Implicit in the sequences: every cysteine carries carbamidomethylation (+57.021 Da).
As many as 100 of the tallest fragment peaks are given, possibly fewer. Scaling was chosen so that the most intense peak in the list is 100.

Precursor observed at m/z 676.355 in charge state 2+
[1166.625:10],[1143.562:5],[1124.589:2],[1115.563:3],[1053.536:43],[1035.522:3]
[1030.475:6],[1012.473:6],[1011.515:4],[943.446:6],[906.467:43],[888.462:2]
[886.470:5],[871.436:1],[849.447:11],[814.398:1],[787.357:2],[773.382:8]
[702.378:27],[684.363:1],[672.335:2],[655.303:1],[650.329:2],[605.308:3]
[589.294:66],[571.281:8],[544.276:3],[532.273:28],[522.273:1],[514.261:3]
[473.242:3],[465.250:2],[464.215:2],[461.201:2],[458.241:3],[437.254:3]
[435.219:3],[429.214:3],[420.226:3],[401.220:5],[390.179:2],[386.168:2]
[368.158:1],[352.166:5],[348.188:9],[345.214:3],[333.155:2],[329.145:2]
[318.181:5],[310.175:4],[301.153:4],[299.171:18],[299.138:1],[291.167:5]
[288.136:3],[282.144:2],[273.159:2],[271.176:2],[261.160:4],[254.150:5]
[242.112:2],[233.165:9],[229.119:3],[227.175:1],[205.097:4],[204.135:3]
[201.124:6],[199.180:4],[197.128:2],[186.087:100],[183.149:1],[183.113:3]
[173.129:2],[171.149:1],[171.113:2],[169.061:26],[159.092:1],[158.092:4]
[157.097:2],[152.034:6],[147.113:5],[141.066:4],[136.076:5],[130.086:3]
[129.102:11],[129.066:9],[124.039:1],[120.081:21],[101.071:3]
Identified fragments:
101.071,imm(Q)
120.081,imm(F)
129.102,y(1)-H2O
130.086,y(1)-NH3
147.113,y(1)
158.092,a(2)
169.061,b(2)-NH3
171.113,internal LG
186.087,b(2)
204.135,y(2)
205.097,internal FG
233.165,internal IF-CO
242.112,internal GPS
261.160,internal IF
271.176,a(3)
273.159,y(3)-H2O
282.144,b(3)-NH3
291.167,y(3)
299.138,internal GPSG
299.171,b(3)
318.181,internal IFG
329.145,internal PSGS
348.188,y(4)
352.166,internal FGF
386.168,internal PSGSG
429.214,b(4)-NH3
435.219,y(5)
465.250,internal IFGF
514.261,y(6)-H2O
532.273,y(6)
571.281,y(7)-H2O
589.294,y(7)
650.329,b(6)
684.363,y(8)-H2O
702.378,y(8)
849.447,y(9)
888.462,y(10)-H2O
906.467,y(10)
1035.522,y(11)-H2O
1053.536,y(11)
1166.625,y(12)
Peptide candidates:
1. GQIFGFLGPSGSGK - high
Chemical formula: C62H94N16O18
Calculated mass: 1350.6932 Da
Share of listed intensity explained: 77%
From protein: ABC transporter ATP-binding protein (IGS65_006010, A0AAX1K0F5)
Precursor neutral mass: 1350.695 Da
Another precursor seems to contribute: GVLDRDTADSLITQAYYK, charge 3, m/z 677.01; its peaks: b(2) 157.097, y(2) 310.175, y(3) 473.242, y(4) 544.276, y(5) 672.335, y(6) 773.382, y(7) 886.470, b(9) 943.446, b(10) 1030.475, b(11) 1143.562

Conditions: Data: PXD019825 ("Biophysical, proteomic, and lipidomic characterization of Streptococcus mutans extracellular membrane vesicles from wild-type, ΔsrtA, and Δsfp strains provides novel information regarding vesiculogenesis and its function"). Material from Streptococcus mutans serotype C was analysed. Recorded for this sample: material: cytoplasmic membrane; medium: Terleckyj defined medium; genotype: srtA deletion. Digestion enzyme: trypsin. Run on Q Exactive HF.